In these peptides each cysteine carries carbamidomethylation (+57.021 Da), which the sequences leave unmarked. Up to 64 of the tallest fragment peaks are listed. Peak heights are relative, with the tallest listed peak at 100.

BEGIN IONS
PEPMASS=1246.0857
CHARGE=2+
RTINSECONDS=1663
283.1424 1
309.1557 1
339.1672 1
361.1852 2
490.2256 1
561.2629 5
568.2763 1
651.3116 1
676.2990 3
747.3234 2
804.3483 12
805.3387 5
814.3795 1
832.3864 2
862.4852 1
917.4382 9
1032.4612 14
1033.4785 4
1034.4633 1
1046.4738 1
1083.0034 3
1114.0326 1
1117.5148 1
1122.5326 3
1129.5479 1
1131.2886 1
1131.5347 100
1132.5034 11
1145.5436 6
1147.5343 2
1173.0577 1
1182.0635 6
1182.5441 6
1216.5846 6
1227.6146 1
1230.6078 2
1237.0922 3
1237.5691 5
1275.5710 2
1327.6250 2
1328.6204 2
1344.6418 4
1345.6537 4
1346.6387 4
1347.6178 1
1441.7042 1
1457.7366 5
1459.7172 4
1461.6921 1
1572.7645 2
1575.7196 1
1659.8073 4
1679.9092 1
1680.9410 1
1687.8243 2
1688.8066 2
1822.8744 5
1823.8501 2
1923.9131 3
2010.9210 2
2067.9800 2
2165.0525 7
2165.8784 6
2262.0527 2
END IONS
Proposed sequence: GATPPGSTYSDLQAIDIGADAEEGR (confidence 0.99)
Modified residues: none
Share of listed intensity explained: 80%
Protein: Cytochrome c oxidase, subunit IV (MXAN_6089, Q1CZE9)
Protein positions: 107-131
Taxon: Myxococcus xanthus
Precursor neutral mass: 2490.157 Da
Order not shown by the fragments: G1-A2, E23-R25
What each peak is: 309.16 = b(4)-18; 339.17 = internal PPGS; 361.19 = y(3); 490.23 = y(4); 561.26 = y(5); 568.28 = b(7); 651.31 = b(8)-18; 676.30 = y(6); 747.32 = y(7); 804.35 = y(8); 814.38 = b(9)-18; 832.39 = b(9); 917.44 = y(9); 1032.46 = y(10); 1034.46 = y(20)^2; 1083.00 = y(21)^2; 1122.53 = y(22)-18^2; 1131.53 = y(22)^2; 1145.54 = y(11); 1147.53 = b(12); 1173.06 = y(23)-18^2; 1182.06 = y(23)^2; 1216.58 = y(12); 1237.09 = p-18^2; 1237.57 = p-17^2; 1275.57 = b(13); 1327.63 = y(13)-17; 1328.62 = b(14)-18; 1344.64 = y(13); 1345.65 = y(13) isotope; 1346.64 = b(14); 1441.70 = b(15)-18; 1457.74 = y(14); 1459.72 = b(15); 1572.76 = y(15); 1659.81 = y(16); 1687.82 = b(17); 1822.87 = y(17); 1923.91 = y(18); 2010.92 = y(19); 2067.98 = y(20); 2262.05 = y(22)

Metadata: Source species: Myxococcus xanthus DK 1622. Proteolysis was carried out with trypsin. Acquisition: HCD on Orbitrap Exploris 480.